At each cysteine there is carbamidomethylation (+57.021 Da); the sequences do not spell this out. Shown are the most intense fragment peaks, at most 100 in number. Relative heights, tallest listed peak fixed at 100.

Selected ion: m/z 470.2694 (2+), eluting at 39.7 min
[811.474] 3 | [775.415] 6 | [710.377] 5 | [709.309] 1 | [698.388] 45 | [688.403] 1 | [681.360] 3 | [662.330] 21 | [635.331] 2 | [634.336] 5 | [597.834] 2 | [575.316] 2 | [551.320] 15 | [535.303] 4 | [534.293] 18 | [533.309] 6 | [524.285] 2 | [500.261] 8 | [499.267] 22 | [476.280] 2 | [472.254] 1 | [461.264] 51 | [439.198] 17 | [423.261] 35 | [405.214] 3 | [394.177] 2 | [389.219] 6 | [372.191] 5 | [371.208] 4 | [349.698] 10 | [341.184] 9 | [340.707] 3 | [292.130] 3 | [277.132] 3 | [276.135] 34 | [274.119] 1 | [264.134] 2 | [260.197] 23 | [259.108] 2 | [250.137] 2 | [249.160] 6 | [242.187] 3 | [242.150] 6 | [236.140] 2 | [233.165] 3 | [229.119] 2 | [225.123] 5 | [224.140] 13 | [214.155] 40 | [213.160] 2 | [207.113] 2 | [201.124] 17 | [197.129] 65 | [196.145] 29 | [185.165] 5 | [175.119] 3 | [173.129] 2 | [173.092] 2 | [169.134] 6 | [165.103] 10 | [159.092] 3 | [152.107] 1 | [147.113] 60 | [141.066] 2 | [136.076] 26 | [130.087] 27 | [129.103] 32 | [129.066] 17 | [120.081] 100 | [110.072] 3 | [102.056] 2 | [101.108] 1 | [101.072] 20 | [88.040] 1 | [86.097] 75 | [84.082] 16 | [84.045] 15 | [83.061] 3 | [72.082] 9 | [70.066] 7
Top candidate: QIFQYLK (confident)
Mods: none
Formula: C46H70N10O11
Share of listed intensity explained: 76%
Protein's organism: Photorhabdus laumondii
Observed mass: 938.524 Da
Stretches of unproven order: none
Peak identities:
ion	m/z
imm Q-NH3	84.045
imm K-NH3	84.082
imm L/I	86.097
a1+	101.072
imm K	101.108
imm F	120.081
y1-H2O+	129.103
y1-NH3+	130.087
imm Y	136.076
y1+	147.113
a2+	214.155
b2-H2O+	224.140
b2-NH3+	225.123
b2+	242.150
y2-H2O+	242.187
y2+	260.197
QY-CO internal	264.134
FQ internal	276.135
QY internal	292.130
y5-NH3++	341.184
y5++	349.698
b3-H2O+	371.208
b3-NH3+	372.191
b3+	389.219
QYL internal	405.214
y3+	423.261
FQY internal	439.198
p-H2O++	461.264
b4-H2O+	499.267
y4-H2O+	533.309
y4-NH3+	534.293
y4-NH3+ iso1	535.303
y4+	551.320
b5-H2O+	662.330
y5-NH3+	681.360
y5+	698.388
b6-H2O+	775.415
y6+	811.474

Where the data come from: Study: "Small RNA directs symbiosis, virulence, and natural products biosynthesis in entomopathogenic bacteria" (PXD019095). The sample derives from Photorhabdus laumondii. Enzyme: trypsin. Mass spectrometer: Q Exactive.